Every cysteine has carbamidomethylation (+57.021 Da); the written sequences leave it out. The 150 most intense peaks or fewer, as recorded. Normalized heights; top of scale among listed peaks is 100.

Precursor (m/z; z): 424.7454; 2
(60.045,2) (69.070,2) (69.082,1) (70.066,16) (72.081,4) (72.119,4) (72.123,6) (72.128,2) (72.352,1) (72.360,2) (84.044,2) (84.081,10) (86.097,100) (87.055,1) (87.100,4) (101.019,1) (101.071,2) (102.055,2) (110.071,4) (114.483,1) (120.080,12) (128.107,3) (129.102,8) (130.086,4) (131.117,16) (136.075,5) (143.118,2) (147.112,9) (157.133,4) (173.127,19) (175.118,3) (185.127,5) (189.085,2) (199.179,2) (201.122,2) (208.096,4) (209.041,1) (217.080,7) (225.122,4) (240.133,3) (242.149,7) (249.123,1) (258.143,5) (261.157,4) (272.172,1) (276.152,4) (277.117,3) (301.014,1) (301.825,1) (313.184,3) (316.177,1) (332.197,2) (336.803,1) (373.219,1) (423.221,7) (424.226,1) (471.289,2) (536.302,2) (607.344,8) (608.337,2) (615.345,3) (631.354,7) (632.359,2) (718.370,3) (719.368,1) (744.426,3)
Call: LQALFEK
Confidence in the match: high, 90%
PTMs: none
Chemical formula: C40H65N9O11
Theoretical neutral mass: 847.4804 Da
Intensity explained: 58%
Bonds covered: 4 of 6
Protein match: Uncharacterized protein (NITMOv2_1108, A0A0K2G9K5)
Protein positions: 117-123
Precursor neutral mass: 847.476 Da
What each peak is: 84.044 imm(E-H2O), 84.081 imm(K-NH3), 86.097 imm(L/I), 87.100 imm(L/I) isotope, 101.071 imm(Q), 102.055 imm(E), 120.080 imm(F), 129.102 y1-H2O+, 130.086 y1-NH3+, 147.112 y1+, 157.133 internal-AL-CO, 185.127 internal-AL, 225.122 b2-NH3+, 242.149 b2+, 249.123 internal-FE-CO, 258.143 y2-H2O+, 261.157 internal-LF, 276.152 y2+, 277.117 internal-FE, 313.184 b3+, 332.197 internal-ALF, 536.302 y4+, 607.344 y5+, 718.370 y6-NH3+, 719.368 y6-NH3+ isotope

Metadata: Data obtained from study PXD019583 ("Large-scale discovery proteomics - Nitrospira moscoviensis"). The sample was prepared from Nitrospira moscoviensis. Sample conditions: run type: fraction series; strain: M-1; genome: NZ_CP011801.1; material: cells; medium: NOB mineral salts medium with nitrite; setting: membrane bioreactor, steady state; extract: soluble protein fraction, high pH reversed-phase fractionated; fraction: high pH fraction 5. The protease here was trypsin. Spectra were acquired on Q Exactive.